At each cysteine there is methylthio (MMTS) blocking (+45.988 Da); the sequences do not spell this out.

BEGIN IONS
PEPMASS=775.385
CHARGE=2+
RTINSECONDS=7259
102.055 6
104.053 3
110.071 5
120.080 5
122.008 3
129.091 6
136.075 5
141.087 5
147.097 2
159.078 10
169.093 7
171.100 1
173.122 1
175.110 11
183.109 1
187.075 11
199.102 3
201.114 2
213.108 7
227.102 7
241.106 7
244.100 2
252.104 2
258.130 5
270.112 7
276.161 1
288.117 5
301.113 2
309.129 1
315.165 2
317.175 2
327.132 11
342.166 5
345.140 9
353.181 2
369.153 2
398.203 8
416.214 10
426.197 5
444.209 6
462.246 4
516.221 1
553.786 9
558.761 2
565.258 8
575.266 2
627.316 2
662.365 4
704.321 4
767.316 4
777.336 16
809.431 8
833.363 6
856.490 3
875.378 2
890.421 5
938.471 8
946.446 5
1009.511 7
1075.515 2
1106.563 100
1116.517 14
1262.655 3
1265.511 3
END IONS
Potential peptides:
1. GETGVPAEFSIWTR (confidence 0.99)
Chemical formula: C70H104N18O22
Calculated mass: 1548.7573 Da
Intensity explained: 52%
Bonds covered: 8 of 13
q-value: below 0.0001
Protein match: Filamin B (FLNB, A0A1D5NYG3)
Residues: 2256-2269
Protein's organism: Gallus gallus
Stretches of unproven order: G1-T3, S10-I11, W12-R14
Peak assignments: 102.055 -> immonium E, 120.080 -> immonium F, 159.078 -> a2, 270.112 -> b3-H2O, 288.117 -> b3, 327.132 -> b4-H2O, 345.140 -> b4, 416.214 -> a5, 426.197 -> b5-H2O, 444.209 -> b5, 462.246 -> y3, 553.786 -> y9++, 662.365 -> y5, 809.431 -> y6, 938.471 -> y7, 1009.511 -> y8, 1106.563 -> y9, 1262.655 -> y11
Probable co-eluting peptide: MQQQMLDLEEQLEEEEAAR, 3+, precursor 774.02. Ions: 516.221 -> b4, 704.321 -> y6, 833.363 -> y7, 875.378 -> b7, 946.446 -> y8

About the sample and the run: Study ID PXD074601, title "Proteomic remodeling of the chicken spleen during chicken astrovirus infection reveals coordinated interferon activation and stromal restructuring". The biological source of the sample is Gallus gallus. Recorded for this sample: strain: specific-pathogen-free White Leghorn; material: spleen; time: 4 days post-infection. Proteins were proteolysed with trypsin. Analysis was carried out on Q Exactive.